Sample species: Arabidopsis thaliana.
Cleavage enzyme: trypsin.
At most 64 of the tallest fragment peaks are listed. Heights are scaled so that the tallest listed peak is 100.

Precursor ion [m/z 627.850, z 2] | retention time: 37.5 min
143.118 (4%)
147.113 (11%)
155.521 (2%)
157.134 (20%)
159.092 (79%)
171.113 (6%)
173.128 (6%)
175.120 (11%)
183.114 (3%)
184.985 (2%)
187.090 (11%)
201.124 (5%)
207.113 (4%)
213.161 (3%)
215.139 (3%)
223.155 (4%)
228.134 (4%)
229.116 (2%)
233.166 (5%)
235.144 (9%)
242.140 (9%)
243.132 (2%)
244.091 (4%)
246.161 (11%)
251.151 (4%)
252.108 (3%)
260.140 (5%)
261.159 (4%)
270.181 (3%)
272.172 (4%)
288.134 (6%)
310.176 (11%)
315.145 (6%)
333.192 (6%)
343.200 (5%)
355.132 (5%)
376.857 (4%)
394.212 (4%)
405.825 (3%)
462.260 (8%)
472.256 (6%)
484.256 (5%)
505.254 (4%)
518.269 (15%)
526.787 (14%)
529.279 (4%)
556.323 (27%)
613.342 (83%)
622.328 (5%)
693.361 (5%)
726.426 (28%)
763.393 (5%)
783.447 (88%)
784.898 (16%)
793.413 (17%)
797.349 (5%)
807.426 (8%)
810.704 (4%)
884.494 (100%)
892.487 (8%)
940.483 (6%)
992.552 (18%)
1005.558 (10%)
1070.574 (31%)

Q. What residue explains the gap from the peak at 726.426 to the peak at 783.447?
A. The interval measures 57.021 and matches glycine (G), residue mass 57.021.

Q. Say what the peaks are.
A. y1 at 175.120; y5 at 556.323; y6 at 613.342; y7 at 726.426; y8 at 783.447; y9 at 884.494; y10 at 1070.574; b4 at 472.256; b5 at 529.279; y10-H2O^2 at 526.787; a2 at 157.134; internal-GL-CO at 143.118; internal-GL at 171.113; internal-GLG at 228.134; internal-WT-CO at 260.140; internal-WT at 288.134; immonium W at 159.092

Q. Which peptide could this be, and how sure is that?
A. ALWTGLGPNVAR
P(correct): 99%

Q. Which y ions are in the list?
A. y1, y5, y6, y7, y8, y9 and y10.

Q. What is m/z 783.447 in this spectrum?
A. m/z 783.447, ion y8, the last 8 residues (GLGPNVAR), charge 1+.